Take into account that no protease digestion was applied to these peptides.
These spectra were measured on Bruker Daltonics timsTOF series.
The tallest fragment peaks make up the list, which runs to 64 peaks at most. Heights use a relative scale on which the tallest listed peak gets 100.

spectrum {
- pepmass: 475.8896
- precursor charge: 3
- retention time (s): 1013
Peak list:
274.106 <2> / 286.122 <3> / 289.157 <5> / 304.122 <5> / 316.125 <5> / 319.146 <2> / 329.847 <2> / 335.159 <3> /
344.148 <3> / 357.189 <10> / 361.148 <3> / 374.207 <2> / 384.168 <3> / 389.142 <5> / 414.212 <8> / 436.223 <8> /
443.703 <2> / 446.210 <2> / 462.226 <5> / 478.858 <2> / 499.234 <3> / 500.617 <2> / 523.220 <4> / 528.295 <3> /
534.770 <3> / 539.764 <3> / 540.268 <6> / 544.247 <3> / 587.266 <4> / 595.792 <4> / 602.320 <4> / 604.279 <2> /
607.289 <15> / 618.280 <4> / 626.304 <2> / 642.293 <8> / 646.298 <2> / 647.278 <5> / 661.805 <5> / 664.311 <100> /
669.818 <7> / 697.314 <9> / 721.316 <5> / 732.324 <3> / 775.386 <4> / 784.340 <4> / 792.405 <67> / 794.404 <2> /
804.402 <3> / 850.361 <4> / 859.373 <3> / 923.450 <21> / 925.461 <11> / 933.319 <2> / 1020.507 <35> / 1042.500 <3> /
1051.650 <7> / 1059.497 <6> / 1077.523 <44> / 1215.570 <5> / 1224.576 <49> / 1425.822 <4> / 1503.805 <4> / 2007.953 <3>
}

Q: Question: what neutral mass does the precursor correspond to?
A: The m/z less the proton mass (1.00728), all multiplied by 3, is 1424.647 Da.

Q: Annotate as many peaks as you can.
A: 289.157 [y3], 436.223 [y4], 607.289 [y6], 664.311 [y7], 792.405 [y8], 923.450 [y9], 462.226 [y9(2+)], 1020.507 [y10], 1077.523 [y11], 1224.576 [y12], 669.818 [y13(2+)], 647.278 [y7-17], 775.386 [y8-17], 604.279 [y12-17(2+)], 389.142 [b4-17], 859.373 [b9-17], 286.122 [int(GPM)], 357.189 [int(PMK)], 414.212 [int(GPMK)]

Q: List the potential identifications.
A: SNFGPMKGGNFGGR
Confidence in the match: 0.99

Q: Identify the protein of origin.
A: Heterogeneous nuclear ribonucleoprotein A1 (HNRNPA1, P09651), residues 323 to 336; number of other genes with the same peptide: 1.

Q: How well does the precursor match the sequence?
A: theoretical_mz=475.8946; error=-10.5 ppm.

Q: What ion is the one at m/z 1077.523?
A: The annotation at m/z 1077.523 is y11, which stands for the last 11 residues (GPMKGGNFGGR), charge 1+.

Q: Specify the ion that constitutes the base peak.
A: At m/z 664.311 the ion is y7, which denotes the last 7 residues (GGNFGGR), charge 1+.